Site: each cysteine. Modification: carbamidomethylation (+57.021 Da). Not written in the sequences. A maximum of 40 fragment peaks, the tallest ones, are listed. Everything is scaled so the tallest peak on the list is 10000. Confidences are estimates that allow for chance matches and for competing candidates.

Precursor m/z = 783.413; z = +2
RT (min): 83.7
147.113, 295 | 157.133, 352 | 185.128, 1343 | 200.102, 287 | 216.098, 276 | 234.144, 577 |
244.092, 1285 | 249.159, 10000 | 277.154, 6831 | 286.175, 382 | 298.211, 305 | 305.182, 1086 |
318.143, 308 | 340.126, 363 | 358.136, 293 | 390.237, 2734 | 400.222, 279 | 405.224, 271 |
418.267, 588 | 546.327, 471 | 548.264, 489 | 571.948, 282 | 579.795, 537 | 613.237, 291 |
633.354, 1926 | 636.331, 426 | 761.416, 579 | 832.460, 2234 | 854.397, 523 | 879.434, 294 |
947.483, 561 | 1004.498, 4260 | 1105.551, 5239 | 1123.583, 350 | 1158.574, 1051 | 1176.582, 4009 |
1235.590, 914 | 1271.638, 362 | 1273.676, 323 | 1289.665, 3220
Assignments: y1+ at 147.113; y2+ at 234.144; y3+ at 305.182; y4+ at 418.267; y5+ at 546.327; y6+ at 633.354; y7+ at 761.416; y8+ at 832.460; y9+ at 947.483; y10+ at 1004.498; y11+ at 1105.551; y12+ at 1176.582; y13+ at 1289.665; b2+ at 277.154; b3+ at 390.237; y12-H2O+ at 1158.574; y12-H2O++ at 579.795; y13-H2O+ at 1271.638; y13-H2O++ at 636.331; a2+ at 249.159; internal LA-CO at 157.133; internal LA at 185.128; internal AQ at 200.102; internal QS at 216.098; internal GDA at 244.092; internal LAT at 286.175; internal ILA at 298.211; internal SQLA at 400.222
Match: YILATGDAQSQLASK
Confidence: secure
Mods: none | Elemental formula: C68H112N18O24 | Matched intensity: 92% | Bonds covered: 13 of 14 | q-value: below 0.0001

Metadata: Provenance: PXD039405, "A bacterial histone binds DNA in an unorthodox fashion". The study tests whether the histone-fold protein Bd0055 is an abundant chromatin component in the predatory bacterium Bdellovibrio bacteriovorus. Label-free proteomics was done on whole cell extracts of attack-phase cells and on sucrose-gradient fractions (soluble top fraction versus nucleoid fraction) to measure protein abundance and nucleoid enrichment. This deposit holds whole cell extract runs and top-fraction runs, each in duplicate. The sample: organism: Bdellovibrio bacteriovorus; material: cells; extract: whole cell extract; method: Q Exactive, HCD, 120 min gradient. Proteolytic enzyme: trypsin. Fragmentation = HCD.